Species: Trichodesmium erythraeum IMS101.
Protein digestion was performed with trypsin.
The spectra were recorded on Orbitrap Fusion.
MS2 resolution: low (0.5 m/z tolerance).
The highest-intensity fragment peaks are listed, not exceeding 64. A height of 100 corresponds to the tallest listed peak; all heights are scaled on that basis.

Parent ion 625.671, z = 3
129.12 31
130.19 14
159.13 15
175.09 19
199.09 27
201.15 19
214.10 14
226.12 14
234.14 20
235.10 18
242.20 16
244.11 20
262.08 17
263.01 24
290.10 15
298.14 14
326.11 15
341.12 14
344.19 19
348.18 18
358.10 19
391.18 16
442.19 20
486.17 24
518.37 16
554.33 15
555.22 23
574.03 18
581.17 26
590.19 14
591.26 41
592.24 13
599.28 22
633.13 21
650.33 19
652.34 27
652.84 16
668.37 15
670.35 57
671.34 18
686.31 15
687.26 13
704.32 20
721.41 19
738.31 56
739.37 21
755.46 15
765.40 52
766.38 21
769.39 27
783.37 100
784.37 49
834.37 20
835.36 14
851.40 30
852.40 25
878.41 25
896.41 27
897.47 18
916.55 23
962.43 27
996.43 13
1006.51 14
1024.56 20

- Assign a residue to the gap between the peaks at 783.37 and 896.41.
  Observed difference: 113.04. Matching residue: leucine or isoleucine (L/I). Residue mass: 113.08.

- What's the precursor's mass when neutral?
  1873.991 Da, from (m/z − 1.00728) × 3.

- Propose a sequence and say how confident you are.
  KTNPGTALLQLFNENKS (firm)

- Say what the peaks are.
  234.14  y2
348.18  y3
591.26  y5
738.31  y6
851.40  y7
344.19  b3
599.28  b6
670.35  b7
783.37  b8
896.41  b9
1024.56  b10
834.37  y7-NH3
962.43  y8-NH3
326.11  b3-H2O
652.34  b7-H2O
765.40  b8-H2O
1006.51  b10-H2O
592.24  y5 isotope
671.34  b7 isotope
739.37  y6 isotope
784.37  b8 isotope
897.47  b9 isotope

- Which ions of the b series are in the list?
  b3, b6, b7, b8, b9 and b10.

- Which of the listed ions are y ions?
  y2, y3, y5, y6 and y7.

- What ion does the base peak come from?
  Peak at m/z 783.37, assigned b8: the first 8 residues (KTNPGTAL), charge 1+.

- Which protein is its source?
  Indole-3-glycerol phosphate synthase (trpC, Q10ZM7), residues 281 to 297.